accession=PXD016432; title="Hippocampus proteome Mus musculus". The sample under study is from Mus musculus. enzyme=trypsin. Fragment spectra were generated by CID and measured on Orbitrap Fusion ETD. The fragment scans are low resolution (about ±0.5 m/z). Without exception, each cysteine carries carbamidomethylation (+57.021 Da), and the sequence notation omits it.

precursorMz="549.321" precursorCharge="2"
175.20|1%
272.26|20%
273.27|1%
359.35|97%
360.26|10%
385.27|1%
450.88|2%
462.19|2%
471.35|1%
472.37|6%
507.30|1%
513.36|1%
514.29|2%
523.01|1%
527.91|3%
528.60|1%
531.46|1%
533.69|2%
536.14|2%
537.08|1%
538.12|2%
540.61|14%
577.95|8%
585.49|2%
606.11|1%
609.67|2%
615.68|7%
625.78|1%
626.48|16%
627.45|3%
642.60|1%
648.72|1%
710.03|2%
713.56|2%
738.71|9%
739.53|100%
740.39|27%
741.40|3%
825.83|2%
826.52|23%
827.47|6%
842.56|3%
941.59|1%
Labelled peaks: 272.26: y2, 359.35: y3, 360.26: y3 M+1, 540.61: prec-H2O^2, 739.53: b8, 740.39: b8 M+1, 826.52: b9, 827.47: b9 M+1
Plausible peptides:
1. SVPTLIAGSPR (0.15)
2. IEDILKNPR (0.10)
3. anything else (0.75)
More than one sequence is compatible with the scan.
Neutral mass: 1096.627 Da